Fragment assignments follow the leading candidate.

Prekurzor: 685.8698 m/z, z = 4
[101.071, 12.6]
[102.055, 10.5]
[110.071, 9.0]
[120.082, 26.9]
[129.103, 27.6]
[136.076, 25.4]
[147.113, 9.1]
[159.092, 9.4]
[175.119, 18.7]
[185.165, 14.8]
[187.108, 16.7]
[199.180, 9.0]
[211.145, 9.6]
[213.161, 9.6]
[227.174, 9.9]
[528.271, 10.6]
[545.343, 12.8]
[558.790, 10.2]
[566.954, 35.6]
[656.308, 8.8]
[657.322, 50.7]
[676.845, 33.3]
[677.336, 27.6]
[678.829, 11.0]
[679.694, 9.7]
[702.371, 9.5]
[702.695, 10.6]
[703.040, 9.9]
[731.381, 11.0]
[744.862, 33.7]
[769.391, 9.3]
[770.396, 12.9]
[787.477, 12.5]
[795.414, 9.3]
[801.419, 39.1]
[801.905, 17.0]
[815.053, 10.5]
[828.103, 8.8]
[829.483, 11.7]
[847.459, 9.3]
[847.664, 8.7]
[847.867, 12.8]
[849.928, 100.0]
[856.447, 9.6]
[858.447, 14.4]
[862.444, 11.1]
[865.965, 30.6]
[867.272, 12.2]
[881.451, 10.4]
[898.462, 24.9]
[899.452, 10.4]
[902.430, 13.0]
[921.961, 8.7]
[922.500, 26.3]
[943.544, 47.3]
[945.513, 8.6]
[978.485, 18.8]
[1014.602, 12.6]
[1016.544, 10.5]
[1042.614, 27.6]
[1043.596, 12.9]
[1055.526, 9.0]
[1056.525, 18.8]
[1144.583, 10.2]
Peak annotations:
y1 +R 175.119
y4 +TRI 545.343
y8 945.513
y10++ +GN 558.790
y13++ +DQE 744.862
y15++ +PL 849.928
y15+++ 566.954
y16++ +V 899.452
b2 +VL 213.161
b7 829.483
b8 +N 943.544
b9 +V 1042.614
b16++ 898.462
y12-NH3++ 678.829
a2 185.165
immonium Q 101.071
immonium E 102.055
immonium F 120.082
Matches:
1. VLVRVDFNVPLDQEGNVADDTRIR: fairly high, 90%
Mods: none
Chemical formula: C118H194N36O39
Matched intensity: 38%
Precursor neutral mass: 2739.450 Da
Stretches of unproven order: V1-L2, V3-F7, P10-L11, D12-E14, G15-N16, V17-D20, T21-I23

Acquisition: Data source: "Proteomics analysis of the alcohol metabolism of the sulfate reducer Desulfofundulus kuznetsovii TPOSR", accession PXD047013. The sample was taken from Desulfofundulus sp. TPOSR. Conditions of this sample: strain: TPOSR (DSM 110707); genome: GCF_011393055.1; material: cells; treatment: lactate (20 mM) as electron donor; time: mid-exponential phase. Cleaved with trypsin. Note that the data were acquired on Orbitrap Exploris 480 with HCD fragmentation.